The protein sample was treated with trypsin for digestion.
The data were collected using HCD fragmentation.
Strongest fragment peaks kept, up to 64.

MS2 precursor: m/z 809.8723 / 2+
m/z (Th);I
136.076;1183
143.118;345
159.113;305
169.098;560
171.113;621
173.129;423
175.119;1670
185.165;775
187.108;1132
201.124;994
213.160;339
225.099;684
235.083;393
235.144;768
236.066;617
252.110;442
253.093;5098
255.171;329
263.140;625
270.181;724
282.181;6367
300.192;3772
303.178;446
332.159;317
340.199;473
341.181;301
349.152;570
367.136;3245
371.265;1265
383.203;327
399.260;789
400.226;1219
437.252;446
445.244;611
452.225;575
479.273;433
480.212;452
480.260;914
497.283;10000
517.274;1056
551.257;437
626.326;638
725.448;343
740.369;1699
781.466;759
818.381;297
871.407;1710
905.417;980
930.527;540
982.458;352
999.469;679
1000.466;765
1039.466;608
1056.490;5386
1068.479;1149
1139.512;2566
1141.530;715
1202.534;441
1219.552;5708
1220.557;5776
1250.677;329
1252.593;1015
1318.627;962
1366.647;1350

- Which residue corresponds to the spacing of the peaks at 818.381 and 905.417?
  The gap is 87.036, which matches serine (S), residue mass 87.032.

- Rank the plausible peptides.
  DHNIAYSWDNVER (prob. 90%)

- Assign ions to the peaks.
  136.076	imm(Y)
175.119	y1
225.099	a2
235.083	b2-H2O
253.093	b2
349.152	b6-NH3^2
367.136	b3
517.274	y4
551.257	b5
818.381	y6
905.417	y7
1068.479	y8
1139.512	y9
1252.593	y10
1366.647	y11
Likely interfering peptide: VSLVYGQMNEPPGAR (2+), giving b2 187.108, b3 300.192, y3 303.178, b4 399.260, y5 497.283, y6 626.326, y7 740.369, y8 871.407, y9 999.469, y10 1056.490, y11 1219.552, y12 1318.627